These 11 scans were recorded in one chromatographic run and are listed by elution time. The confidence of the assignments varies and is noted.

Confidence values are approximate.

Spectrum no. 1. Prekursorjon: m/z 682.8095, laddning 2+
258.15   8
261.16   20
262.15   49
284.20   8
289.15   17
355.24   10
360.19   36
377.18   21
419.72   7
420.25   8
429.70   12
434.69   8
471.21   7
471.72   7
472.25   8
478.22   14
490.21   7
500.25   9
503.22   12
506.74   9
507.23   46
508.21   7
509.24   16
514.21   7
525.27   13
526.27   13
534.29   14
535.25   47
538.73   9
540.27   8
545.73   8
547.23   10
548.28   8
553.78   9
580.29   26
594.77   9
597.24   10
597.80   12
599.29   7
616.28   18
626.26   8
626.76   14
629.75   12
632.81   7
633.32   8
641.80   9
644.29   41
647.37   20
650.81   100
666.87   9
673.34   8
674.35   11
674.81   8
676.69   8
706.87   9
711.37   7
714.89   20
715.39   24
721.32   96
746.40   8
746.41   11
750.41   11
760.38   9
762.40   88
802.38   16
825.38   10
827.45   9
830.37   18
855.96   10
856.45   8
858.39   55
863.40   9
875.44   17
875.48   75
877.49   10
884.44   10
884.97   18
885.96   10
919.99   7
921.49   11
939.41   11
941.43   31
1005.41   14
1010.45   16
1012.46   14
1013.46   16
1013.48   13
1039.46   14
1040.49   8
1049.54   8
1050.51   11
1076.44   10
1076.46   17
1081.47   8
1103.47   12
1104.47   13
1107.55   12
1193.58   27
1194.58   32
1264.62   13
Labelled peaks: 262.15: y2; 377.18: y3; 478.22: y4; 535.25: y5; 721.32: y6; 858.39: y7; 429.70: y7^2; 507.23: b4; 644.29: b5; 830.37: b6; 1103.47: b9; 626.26: b5-H2O; 802.38: a6; 1104.47: b9 iso1
Call: (fo)-IYAMHWGTDSR (very low)

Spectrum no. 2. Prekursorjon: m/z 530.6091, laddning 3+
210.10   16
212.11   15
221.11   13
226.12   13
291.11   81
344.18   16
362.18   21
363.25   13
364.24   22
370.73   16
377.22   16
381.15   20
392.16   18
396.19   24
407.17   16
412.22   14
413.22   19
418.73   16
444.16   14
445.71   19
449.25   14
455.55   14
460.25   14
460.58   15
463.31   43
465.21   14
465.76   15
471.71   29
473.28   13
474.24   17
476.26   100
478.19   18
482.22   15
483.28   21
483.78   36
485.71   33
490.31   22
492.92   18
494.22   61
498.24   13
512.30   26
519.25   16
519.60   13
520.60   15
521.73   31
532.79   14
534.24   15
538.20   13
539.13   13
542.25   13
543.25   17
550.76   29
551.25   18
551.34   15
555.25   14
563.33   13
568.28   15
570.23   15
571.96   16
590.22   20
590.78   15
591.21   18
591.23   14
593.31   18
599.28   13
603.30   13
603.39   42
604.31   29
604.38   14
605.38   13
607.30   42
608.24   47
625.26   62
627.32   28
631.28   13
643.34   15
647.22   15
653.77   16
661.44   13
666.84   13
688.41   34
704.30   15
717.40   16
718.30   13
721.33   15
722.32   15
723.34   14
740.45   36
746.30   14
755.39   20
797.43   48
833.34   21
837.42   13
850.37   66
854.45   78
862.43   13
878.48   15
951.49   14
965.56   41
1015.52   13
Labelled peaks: 377.22: y3; 490.31: y4; 603.39: y5; 740.45: y6; 370.73: y6^2; 965.56: y8; 483.28: y8^2; 625.26: b6; 722.32: b7; 850.37: b8; 494.22: b9^2; 550.76: b10^2; 607.30: b11^2; 473.28: y4-NH3; 392.16: b4-NH3; 608.24: b6-NH3; 704.30: b7-H2O; 833.34: b8-NH3; 485.71: b9-NH3^2; 542.25: b10-NH3^2; 364.24: internal HLL; 463.31: internal HLLV; 688.41: internal PQHLLV
Call: NPNT(-h2o)SEPQHLLVMK (very low) / NPNTS(-h2o)EPQHLLVMK (very low) / NPNTSE(-h2o)PQHLLVMK (very low)
The doubt is over which residue is modified.

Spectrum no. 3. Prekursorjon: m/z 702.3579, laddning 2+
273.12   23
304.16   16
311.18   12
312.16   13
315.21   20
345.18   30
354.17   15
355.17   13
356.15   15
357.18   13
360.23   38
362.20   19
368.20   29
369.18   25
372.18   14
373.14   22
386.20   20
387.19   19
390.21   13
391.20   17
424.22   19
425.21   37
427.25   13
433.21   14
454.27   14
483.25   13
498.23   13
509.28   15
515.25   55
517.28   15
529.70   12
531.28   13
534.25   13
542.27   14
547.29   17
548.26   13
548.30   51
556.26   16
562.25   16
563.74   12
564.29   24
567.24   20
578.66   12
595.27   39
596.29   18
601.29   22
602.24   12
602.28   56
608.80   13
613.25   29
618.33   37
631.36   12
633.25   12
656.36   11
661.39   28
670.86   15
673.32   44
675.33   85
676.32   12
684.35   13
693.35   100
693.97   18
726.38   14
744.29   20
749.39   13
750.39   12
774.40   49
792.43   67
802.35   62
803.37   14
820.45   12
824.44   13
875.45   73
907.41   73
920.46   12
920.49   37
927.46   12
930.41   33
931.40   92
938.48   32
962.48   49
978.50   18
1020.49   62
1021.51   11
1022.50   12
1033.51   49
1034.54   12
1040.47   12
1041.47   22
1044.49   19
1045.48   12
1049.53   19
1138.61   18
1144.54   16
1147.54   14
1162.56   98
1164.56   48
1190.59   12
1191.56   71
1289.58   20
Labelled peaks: 515.25: y4; 602.28: y5; 673.32: y6; 802.35: y7; 931.40: y8; 1044.49: y9; 1191.56: y10; 596.29: y10^2; 360.23: b3; 386.20: y3-H2O; 387.19: y3-NH3; 693.35: parent-H2O^2; 372.18: internal LEE
Call: IVFLEEASQ(-nh3)QEK (low) / IVFLEEASQQ(-nh3)EK (very low)
The doubt is over which residue is modified.

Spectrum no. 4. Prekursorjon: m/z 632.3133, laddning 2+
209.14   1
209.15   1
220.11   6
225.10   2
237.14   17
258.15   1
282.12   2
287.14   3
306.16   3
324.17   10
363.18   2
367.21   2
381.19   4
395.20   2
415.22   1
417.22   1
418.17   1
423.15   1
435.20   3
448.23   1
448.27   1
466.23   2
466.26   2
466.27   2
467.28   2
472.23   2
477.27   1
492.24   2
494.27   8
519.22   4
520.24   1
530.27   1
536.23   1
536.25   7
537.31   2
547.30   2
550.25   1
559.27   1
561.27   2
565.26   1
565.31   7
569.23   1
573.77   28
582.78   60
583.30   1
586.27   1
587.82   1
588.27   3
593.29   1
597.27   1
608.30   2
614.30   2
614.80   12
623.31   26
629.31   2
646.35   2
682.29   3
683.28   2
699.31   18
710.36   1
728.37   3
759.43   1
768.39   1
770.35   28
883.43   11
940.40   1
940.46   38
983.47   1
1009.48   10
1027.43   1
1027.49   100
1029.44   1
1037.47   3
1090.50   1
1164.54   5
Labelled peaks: 435.20: y3; 536.25: y4; 699.31: y5; 770.35: y6; 883.43: y7; 940.46: y8; 1027.49: y9; 1164.54: y10; 582.78: y10^2; 237.14: b2; 324.17: b3; 381.19: b4; 494.27: b5; 565.31: b6; 728.37: b7; 287.14: y2-NH3; 418.17: y3-NH3; 519.22: y4-NH3; 682.29: y5-NH3; 1009.48: y9-H2O; 573.77: y10-H2O^2; 306.16: b3-H2O; 363.18: b4-H2O; 547.30: b6-H2O; 710.36: b7-H2O; 209.14: a2; 466.27: a5; 537.31: a6; 623.31: parent-H2O^2; 282.12: internal HSG; 395.20: internal HSGL
Call: VHSGLAYTMER (very high)

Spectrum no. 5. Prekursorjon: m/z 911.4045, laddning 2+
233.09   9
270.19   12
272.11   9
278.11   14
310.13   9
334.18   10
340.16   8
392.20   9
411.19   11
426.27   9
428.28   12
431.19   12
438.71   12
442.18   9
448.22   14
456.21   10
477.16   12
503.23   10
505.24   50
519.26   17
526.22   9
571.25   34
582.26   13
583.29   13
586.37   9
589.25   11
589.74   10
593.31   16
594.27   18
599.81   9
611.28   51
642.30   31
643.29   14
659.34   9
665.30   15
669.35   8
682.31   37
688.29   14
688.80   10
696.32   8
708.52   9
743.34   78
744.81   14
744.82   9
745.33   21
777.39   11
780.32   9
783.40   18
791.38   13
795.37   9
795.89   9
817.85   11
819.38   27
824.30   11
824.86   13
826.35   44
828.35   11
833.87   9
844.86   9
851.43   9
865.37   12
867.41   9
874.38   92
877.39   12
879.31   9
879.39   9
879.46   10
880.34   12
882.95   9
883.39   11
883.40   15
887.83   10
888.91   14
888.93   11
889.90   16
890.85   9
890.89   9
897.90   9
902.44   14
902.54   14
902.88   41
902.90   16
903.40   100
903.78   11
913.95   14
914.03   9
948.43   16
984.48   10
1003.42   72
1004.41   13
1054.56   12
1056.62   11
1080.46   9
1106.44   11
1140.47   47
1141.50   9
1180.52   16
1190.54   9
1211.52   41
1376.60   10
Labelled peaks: 505.24: y5; 642.30: y6; 743.34: y7; 874.38: y8; 1003.42: y9; 1140.47: y10; 1211.52: y11; 744.82: y13^2; 826.35: y14^2; 334.18: b3; 448.22: b4; 611.28: b5; 682.31: b6; 819.38: b7; 948.43: b8; 1180.52: b10; 817.85: y14-NH3^2; 431.19: b4-NH3; 665.30: b6-NH3; 583.29: a5; 791.38: a7; 902.88: parent-NH3^2; 278.11: internal YN
Call: GLYNYAHEMTHGASDR (very high)

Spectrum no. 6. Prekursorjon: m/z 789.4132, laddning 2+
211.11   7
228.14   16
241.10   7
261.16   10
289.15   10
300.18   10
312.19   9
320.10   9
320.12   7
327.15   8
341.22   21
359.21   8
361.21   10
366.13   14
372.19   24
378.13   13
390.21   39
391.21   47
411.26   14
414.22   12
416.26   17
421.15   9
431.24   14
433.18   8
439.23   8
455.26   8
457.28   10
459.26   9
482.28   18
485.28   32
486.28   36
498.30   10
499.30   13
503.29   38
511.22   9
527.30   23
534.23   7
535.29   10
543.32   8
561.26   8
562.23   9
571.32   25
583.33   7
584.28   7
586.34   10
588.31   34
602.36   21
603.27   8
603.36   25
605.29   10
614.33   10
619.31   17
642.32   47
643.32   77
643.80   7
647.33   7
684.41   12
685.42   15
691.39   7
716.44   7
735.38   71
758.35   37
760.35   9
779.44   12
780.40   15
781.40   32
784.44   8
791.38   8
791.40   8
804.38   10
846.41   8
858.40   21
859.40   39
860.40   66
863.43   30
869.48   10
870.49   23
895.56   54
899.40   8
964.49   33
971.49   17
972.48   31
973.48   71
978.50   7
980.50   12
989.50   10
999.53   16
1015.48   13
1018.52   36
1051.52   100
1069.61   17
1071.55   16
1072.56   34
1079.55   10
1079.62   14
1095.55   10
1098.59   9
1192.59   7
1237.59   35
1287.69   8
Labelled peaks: 416.26: y4; 588.31: y6; 735.38: y7; 964.49: y9; 1051.52: y10; 1237.59: y11; 619.31: y11^2; 341.22: b3; 527.30: b4; 614.33: b5; 846.41: y8-NH3; 211.11: b2-NH3; 973.48: b8-NH3; 499.30: a4; 586.34: a5; 780.40: parent-H2O^2; 320.12: internal FGD; 414.22: internal NLW
Call: LNLWSTQFGDAGLR (very high)

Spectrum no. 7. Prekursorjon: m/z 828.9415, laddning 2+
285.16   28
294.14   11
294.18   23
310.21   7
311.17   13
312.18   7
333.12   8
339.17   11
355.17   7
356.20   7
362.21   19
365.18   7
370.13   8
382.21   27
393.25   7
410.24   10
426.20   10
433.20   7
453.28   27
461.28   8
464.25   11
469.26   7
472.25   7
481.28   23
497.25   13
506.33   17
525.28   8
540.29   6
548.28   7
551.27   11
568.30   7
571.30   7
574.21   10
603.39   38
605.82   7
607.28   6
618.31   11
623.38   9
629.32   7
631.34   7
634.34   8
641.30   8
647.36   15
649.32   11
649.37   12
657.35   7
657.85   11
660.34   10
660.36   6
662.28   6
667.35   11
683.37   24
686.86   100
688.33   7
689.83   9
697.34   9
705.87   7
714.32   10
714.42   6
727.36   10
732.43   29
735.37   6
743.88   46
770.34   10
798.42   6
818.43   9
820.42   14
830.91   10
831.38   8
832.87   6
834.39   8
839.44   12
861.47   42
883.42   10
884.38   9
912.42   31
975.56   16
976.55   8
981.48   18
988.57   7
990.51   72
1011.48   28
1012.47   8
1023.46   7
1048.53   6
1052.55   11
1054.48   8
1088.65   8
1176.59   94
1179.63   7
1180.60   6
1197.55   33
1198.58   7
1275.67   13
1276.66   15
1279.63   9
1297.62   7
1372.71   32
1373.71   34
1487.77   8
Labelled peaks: 294.18: y2; 393.25: y3; 506.33: y4; 603.39: y5; 732.43: y6; 861.47: y7; 990.51: y8; 1176.59: y9; 1275.67: y10; 1372.71: y11; 686.86: y11^2; 743.88: y12^2; 285.16: b3; 382.21: b4; 481.28: b5; 667.35: b6; 1054.48: b9; 714.42: y6-H2O; 735.37: y12-NH3^2; 365.18: b4-NH3; 464.25: b5-NH3; 453.28: a5; 820.42: parent-NH3^2; 310.21: internal PIV; 410.24: internal VNPV; 497.25: internal NPVW; 574.21: internal WEEE; 641.30: internal PVWEE; 770.34: internal PVWEEE; 1373.71: y11 iso1
Call: AVNPVWEEEPIVFK (very high)

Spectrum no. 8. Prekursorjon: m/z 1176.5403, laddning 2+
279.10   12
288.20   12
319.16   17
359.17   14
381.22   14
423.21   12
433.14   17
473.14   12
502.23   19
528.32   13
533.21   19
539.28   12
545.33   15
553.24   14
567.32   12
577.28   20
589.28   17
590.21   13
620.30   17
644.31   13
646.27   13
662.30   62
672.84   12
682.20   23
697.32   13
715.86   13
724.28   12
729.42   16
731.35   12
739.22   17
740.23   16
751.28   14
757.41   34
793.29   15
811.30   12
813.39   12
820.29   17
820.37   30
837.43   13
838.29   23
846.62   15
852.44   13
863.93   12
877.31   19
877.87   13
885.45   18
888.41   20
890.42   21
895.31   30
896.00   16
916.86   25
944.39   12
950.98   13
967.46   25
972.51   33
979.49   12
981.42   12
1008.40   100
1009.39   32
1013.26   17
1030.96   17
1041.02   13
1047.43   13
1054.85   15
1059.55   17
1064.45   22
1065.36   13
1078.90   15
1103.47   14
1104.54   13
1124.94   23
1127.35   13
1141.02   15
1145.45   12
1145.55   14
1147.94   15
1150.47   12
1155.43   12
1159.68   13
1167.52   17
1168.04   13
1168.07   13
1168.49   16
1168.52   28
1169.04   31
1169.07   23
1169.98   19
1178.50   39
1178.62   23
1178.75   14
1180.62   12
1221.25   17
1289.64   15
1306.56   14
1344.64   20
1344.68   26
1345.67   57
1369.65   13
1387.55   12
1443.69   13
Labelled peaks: 319.16: y3; 545.33: y5; 757.41: y7; 885.45: y8; 972.51: y9; 1344.68: y12; 672.84: y12^2; 950.98: y18^2; 682.20: b5; 739.22: b6; 838.29: b7; 895.31: b8; 1008.40: b9; 820.29: b7-H2O; 877.31: b8-H2O; 1167.52: parent-H2O^2; 1168.04: parent-NH3^2
Call: (fo)-EMYDDGVGLPFQSQPDLIGDK (high)

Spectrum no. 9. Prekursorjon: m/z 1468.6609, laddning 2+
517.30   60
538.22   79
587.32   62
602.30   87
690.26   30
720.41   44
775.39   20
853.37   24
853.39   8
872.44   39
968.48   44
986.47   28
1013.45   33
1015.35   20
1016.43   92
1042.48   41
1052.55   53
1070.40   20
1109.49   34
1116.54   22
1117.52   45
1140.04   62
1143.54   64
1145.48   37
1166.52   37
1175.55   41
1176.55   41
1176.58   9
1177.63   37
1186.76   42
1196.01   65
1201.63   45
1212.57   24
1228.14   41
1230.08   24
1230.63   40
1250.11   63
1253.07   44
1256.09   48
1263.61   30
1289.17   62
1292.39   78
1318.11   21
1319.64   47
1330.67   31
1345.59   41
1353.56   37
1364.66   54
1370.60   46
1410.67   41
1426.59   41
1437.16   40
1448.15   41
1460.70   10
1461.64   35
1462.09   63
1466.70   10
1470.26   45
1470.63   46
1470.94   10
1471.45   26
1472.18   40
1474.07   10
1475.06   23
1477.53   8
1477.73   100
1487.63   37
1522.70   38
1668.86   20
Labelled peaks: 538.22: y4; 853.37: y7; 1016.43: y8; 1145.48: y9; 1196.01: y20^2; 1116.54: b10; 1330.67: b12; 1477.73: b13; 1212.57: b11-NH3; 1460.70: b13-NH3
Call: AFVN(deam)LPTENELTFNAEEYSDISEM(ox)R (low) / AFVNLPTEN(deam)ELTFNAEEYSDISEM(ox)R (very low)
The doubt is over which residue is modified.

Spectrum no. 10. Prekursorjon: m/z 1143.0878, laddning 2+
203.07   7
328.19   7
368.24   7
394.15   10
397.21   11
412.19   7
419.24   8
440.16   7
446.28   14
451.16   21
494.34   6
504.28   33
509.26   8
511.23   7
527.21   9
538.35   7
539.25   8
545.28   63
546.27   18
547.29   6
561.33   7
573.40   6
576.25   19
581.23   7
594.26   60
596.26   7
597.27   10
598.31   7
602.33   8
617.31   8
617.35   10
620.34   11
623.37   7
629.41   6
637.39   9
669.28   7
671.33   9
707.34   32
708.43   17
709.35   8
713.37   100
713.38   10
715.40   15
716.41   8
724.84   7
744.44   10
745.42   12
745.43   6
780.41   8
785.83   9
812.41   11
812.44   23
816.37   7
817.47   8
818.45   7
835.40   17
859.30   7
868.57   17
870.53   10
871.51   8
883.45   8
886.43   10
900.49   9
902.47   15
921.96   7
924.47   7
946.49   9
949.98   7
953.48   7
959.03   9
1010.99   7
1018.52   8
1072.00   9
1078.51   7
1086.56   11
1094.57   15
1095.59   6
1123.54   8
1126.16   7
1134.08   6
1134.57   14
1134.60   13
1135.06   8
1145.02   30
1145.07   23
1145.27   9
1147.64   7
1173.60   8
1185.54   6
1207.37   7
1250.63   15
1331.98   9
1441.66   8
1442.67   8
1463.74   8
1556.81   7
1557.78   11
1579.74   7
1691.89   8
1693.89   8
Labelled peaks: 504.28: y4; 617.35: y5; 745.42: y6; 1250.63: y10; 1691.89: y14; 946.49: y16^2; 394.15: b3; 594.26: b5; 707.34: b6; 835.40: b7; 1441.66: b12; 617.31: y10-NH3^2; 576.25: b5-H2O; 1134.08: parent-H2O^2; 1134.57: parent-NH3^2
Call: (fo)-AYMTVLQSIENYVQIDITR (high)

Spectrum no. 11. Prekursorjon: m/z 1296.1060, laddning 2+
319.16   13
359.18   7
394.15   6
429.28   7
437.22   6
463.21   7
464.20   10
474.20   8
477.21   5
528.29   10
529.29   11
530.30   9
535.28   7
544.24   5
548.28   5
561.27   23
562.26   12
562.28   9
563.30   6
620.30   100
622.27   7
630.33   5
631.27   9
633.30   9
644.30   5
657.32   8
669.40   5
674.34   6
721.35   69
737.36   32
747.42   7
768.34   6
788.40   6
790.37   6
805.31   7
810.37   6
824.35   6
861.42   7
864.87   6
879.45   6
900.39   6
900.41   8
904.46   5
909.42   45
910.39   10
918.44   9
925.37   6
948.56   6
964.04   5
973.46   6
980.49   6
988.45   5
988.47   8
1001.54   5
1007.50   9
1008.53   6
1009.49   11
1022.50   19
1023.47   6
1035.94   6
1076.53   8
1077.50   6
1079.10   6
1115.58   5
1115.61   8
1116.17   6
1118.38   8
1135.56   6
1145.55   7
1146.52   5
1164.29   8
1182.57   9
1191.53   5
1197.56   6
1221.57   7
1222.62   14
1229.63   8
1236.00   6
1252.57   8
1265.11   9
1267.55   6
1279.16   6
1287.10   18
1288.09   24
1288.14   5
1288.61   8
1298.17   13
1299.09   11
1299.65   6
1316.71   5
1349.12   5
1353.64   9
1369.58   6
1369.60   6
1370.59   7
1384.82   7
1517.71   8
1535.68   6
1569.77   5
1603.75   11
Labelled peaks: 319.16: y3; 620.30: y6; 721.35: y7; 909.42: y9; 1022.50: y10; 1135.56: y11; 1222.62: y12; 1353.64: y13; 1603.75: y15; 1146.52: y21^2; 561.27: b5; 674.34: b6; 788.40: b7; 988.47: b9; 1369.60: b12; 544.24: b5-NH3; 657.32: b6-NH3; 900.41: b8-NH3; 1221.57: b11-NH3; 1287.10: parent-H2O^2; 1370.59: b12 iso1
Call: GIENFINEASYMSILGMTPGFGDK (very high)

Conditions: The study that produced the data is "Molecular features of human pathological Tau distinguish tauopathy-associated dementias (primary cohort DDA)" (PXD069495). Sample from Homo sapiens. Cortex homogenised, sarkosyl-insoluble fraction isolated by ultracentrifugation, FASP trypsin digestion with acrylamide alkylation, C18 desalting; nanoElute C18 90 min gradient on timsTOF Pro in DDA-PASEF mode. Digestion: trypsin. Run on timsTOF Pro.